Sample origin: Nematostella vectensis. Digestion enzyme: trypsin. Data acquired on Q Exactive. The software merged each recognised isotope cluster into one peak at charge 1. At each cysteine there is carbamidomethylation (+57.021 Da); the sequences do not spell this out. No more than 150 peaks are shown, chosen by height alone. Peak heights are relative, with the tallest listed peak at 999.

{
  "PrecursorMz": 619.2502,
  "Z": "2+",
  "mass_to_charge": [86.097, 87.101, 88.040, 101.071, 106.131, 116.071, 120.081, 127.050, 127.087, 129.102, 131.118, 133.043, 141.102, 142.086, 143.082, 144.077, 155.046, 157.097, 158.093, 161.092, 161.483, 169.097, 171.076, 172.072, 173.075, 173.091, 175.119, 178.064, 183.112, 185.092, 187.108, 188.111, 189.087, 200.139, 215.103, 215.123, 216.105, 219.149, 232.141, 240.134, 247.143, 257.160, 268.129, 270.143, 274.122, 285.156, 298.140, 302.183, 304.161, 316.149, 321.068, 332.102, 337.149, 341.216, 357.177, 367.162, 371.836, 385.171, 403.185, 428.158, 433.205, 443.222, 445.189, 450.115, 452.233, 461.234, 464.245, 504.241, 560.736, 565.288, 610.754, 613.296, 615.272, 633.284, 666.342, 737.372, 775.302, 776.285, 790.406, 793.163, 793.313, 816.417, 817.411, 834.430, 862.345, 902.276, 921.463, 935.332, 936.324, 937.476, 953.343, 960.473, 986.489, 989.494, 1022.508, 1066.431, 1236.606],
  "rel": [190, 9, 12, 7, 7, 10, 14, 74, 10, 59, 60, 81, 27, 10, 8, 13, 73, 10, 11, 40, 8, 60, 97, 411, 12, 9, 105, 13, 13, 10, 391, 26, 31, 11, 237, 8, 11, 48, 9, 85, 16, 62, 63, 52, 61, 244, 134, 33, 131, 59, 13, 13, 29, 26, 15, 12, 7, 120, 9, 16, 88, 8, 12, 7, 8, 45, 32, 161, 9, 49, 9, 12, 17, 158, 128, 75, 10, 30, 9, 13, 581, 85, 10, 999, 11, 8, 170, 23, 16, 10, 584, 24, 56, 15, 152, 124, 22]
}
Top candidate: GNLCCEAEER, 99%
Modifications: only the fixed ones
Protein match: Fascin (NEMVEDRAFT_v1g182068, A7RUD3)
Position in protein: 68-77
Neutral mass: 1236.486 Da
Order not shown by the fragments: G1-N2
Explained peaks:
y1: 175.12
y2: 304.16
y3: 433.21
y4: 504.24
y5: 633.28
y6: 793.31
y7: 953.34
y8: 1066.43
b2: 172.07
b3: 285.16
b4: 445.19
y1-NH3: 158.09
y5-H2O: 615.27
y6-H2O: 775.30
y6-NH3: 776.29
y7-H2O: 935.33
y7-NH3: 936.32
b2-NH3: 155.05
b3-NH3: 268.13
b4-NH3: 428.16
a2: 144.08
a3: 257.16
internal-LC: 274.12
internal-CC: 321.07
immonium L/I: 86.10
immonium C(cam): 133.04
immonium L/I M+1: 87.10
b2 M+1: 173.08